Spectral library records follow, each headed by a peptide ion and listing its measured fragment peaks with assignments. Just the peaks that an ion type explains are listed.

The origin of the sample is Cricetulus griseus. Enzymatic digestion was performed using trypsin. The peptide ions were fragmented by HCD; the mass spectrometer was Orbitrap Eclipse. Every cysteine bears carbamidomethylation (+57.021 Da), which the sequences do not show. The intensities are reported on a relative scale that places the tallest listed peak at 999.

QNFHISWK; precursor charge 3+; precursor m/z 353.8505
120.081: 999 "imm(F)"
129.102: 226 "y1-18"
130.086: 150 "y1-17"
147.112: 304 "y1"
159.091: 99 "imm(W)"
173.128: 26 "internal-IS-28"
201.123: 24 "internal-IS"
246.124: 54 "internal-SW-28"
247.124: 22 "internal-SW-28 iso1"
251.150: 22 "internal-HI"
274.118: 57 "internal-SW"
285.135: 49 "internal-FH"
333.193: 73 "y2"
335.687: 80 "y5^2"
347.847: 47 "p-18^3"
348.178: 51 "p-17^3"
409.221: 36 "y6^2"
420.224: 113 "y3"
457.732: 26 "y7-17^2"
466.246: 26 "y7^2"
509.227: 33 "b4-18"
510.213: 54 "b4-17"
533.308: 89 "y4"
670.368: 26 "y5"
P(correct): 0.99

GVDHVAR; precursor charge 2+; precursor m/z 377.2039
110.071: 181 "imm(H)"
112.087: 31 "imm(R-17)"
129.102: 999 "a2"
157.097: 157 "b2"
158.092: 28 "y1-17"
175.119: 224 "y1"
225.099: 34 "internal-DH-28"
241.645: 305 "y4^2"
246.155: 110 "y2"
253.092: 54 "internal-DH"
272.124: 24 "b3"
290.154: 64 "y5-18^2"
299.158: 335 "y5^2"
345.224: 213 "y3"
348.692: 72 "y6^2"
352.161: 48 "internal-VDH"
368.196: 65 "p-18^2"
482.283: 236 "y4"
508.247: 24 "b5"
597.309: 380 "y5"
P(correct): 0.99